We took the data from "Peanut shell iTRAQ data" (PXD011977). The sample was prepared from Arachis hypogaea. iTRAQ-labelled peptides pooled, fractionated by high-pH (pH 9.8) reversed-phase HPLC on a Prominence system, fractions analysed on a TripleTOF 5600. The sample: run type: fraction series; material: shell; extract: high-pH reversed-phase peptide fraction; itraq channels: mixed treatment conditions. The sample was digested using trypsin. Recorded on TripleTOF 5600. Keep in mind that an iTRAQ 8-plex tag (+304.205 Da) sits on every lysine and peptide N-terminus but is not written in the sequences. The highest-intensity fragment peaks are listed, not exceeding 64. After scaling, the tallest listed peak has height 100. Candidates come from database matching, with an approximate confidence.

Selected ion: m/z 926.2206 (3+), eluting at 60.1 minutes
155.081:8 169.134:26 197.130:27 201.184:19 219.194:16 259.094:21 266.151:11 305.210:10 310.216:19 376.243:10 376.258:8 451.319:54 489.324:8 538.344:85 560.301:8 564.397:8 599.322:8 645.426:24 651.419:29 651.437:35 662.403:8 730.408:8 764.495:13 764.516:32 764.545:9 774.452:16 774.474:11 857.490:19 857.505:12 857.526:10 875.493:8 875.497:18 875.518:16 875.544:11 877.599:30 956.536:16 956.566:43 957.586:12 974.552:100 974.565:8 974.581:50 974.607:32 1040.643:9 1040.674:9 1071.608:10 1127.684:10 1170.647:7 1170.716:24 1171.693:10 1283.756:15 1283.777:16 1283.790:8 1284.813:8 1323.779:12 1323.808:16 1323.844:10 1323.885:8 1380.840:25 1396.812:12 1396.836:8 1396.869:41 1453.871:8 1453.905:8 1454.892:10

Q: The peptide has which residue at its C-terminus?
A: Residue: lysine (K).

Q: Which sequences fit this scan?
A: ALGVETVPVLIGPVSYLLLSK
ID confidence: 0.99

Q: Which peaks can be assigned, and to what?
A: 538.344 y2 | 451.319 y1 | 974.581 b7 | 956.566 b7-18 | 1396.869 b11 | 651.437 y3 | 764.516 y4 | 877.599 y5 | 197.130 VP internal | 169.134 VP-28 internal | 1380.840 y10 | 645.426 b4 | 1170.716 b9 | 1323.808 y9 | 875.518 b6 | 857.505 b6-18 | 774.474 b5 | 376.243 b1 | 1127.684 y7 | 305.210 tag ion | 1040.674 y6 | 155.081 GP internal | 1283.790 b10 | 489.324 b2 | 662.403 y9^2 | 1453.905 b12

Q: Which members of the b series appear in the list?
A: b1, b2, b4, b5, b6, b7, b9, b10, b11 and b12.

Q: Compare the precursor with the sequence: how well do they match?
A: -20.7 ppm, based on a calculated m/z of 926.2398.

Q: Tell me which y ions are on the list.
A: y1, y2, y3, y4, y5, y6, y7, y9 and y10.

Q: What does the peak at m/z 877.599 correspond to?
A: The ion observed at m/z 877.599 is y5. It represents the last 5 residues (LLLSK), charge 1+.